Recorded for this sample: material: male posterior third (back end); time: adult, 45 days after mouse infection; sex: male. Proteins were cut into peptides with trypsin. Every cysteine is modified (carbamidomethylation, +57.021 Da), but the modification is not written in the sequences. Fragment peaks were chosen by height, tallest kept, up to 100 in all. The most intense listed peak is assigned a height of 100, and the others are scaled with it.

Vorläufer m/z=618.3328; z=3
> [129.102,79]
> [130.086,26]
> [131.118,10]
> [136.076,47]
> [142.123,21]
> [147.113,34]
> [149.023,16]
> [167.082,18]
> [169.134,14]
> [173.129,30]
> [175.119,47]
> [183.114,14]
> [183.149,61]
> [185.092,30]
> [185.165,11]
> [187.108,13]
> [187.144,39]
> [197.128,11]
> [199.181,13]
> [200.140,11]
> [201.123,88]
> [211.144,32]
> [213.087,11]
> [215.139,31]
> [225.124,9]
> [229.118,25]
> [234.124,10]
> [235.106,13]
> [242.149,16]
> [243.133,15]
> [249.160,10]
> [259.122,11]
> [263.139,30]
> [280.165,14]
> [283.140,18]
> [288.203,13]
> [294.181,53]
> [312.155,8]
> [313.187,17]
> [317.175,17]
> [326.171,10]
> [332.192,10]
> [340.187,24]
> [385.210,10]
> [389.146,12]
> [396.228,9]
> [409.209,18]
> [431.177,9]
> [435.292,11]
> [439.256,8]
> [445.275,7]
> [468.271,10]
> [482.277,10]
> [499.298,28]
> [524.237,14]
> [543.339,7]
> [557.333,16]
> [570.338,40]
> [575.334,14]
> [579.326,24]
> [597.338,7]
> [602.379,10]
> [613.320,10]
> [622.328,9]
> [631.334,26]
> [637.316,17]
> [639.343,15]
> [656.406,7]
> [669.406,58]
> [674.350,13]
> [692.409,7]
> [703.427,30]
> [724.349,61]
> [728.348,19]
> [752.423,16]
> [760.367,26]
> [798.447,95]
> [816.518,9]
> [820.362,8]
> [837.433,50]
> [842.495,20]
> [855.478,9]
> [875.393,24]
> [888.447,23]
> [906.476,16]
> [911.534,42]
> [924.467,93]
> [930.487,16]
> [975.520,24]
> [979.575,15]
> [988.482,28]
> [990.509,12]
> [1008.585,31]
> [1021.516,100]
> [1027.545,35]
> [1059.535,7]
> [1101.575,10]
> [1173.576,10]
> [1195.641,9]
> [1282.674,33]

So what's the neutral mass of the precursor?
1851.977 Da, i.e. (m/z − 1.00728) × 3.

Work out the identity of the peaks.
{"immonium Y": 136.076, "y1+": 175.119, "a2+": 201.123, "b2+": 229.118, "b3-NH3+": 340.187, "y4+": 468.271, "b6-NH3+": 622.328, "y5+": 631.334, "b6+": 639.343, "b7+": 752.423, "y6+": 760.367, "y7+": 875.393, "y8+": 988.482, "y9+": 1101.575}

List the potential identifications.
DLKPANILLDEYGHVR [firm]
Likely also present: DLPLEVAPNLR (2+), giving y2+ 288.203, b3+ 326.171, b4+ 439.256, y4+ 499.298, y5+ 570.338, y6+ 669.406, y7+ 798.447, y8+ 911.534, y9+ 1008.585